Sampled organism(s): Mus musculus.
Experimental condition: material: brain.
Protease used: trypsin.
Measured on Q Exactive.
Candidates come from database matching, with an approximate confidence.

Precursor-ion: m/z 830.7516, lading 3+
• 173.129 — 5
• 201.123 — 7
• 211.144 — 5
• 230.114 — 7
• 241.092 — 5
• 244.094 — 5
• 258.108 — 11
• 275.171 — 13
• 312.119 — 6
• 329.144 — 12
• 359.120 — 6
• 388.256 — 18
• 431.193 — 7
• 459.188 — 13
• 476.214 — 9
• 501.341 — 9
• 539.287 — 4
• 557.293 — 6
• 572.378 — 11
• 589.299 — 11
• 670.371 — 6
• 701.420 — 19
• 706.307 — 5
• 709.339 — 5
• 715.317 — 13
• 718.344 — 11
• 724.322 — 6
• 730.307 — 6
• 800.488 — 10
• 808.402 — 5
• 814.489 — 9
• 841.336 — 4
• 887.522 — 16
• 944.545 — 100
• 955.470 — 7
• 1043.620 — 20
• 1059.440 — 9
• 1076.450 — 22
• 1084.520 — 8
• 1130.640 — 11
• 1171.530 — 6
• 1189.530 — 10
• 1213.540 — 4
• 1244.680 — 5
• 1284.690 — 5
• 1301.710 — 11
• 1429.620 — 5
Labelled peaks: y2 (275.171), y3 (388.256), y4 (501.341), y5 (572.378), y6 (701.420), y7 (800.488), y8 (887.522), y9 (944.545), y10 (1043.620), y11 (1130.640), y12 (1244.680), y13 (1301.710), b2 (258.108), b3 (329.144), b4 (476.214), b5 (589.299), b6 (718.344), b9 (1076.450), b10 (1189.530), y13-NH3 (1284.690), b3-NH3 (312.119), b4-NH3 (459.188), b9-NH3 (1059.440), b10-H2O (1171.530), b13-H2O (1429.620), a2 (230.114), EN internal (244.094), NED internal (359.120)
Top hit: QEAFLENEDLGNSVGSVEALLQK
Assignment confidence: firm
Modified residues: none
Formula: C107H172N28O40
Theoretical neutral mass: 2489.2286 Da
Share of listed intensity explained: 77%
Protein match: Spectrin alpha chain, erythrocytic 1 (Spta1, P08032)
Observed mass: 2489.233 Da